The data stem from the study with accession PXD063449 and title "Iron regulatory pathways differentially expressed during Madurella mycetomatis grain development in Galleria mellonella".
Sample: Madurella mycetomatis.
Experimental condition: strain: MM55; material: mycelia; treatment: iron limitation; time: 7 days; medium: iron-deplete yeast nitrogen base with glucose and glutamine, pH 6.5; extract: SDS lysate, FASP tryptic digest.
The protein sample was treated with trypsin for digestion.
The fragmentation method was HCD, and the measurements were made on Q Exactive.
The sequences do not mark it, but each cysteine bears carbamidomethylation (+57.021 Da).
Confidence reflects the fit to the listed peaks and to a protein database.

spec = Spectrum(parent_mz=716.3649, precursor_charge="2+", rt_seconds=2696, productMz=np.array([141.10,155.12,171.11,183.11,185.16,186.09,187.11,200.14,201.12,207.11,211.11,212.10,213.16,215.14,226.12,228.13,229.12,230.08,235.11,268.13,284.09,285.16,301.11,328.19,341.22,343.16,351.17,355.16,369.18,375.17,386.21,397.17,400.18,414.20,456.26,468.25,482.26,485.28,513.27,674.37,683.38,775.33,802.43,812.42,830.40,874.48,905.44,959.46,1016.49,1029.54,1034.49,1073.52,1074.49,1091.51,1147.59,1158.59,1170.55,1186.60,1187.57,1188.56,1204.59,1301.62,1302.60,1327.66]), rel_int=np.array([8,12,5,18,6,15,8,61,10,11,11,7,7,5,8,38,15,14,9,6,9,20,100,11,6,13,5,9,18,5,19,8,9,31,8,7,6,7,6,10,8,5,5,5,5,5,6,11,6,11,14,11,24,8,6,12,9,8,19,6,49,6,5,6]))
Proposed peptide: NLGLERPNYENL
Confidence: firm
Chemical formula: C62H98N18O21
Calculated mass: 1430.7154 Da
Precursor error: -0.1 ppm
Bond coverage: 4 of 11
Source protein: Tubulin alpha chain (MMYC01_202295, A0A175W8P0)
Order not fixed by the main ion series: N1-L2, E5-R6, P7-L12
Peak labels:
1034.49 y(8)
1204.59 y(10)
228.13 b(2)
285.16 b(3)
683.38 b(6)
229.12 y(2)-NH3
1016.49 y(8)-H2O
1187.57 y(10)-NH3
211.11 b(2)-NH3
268.13 b(3)-NH3
200.14 a(2)
375.17 internal PNY
456.26 internal GLER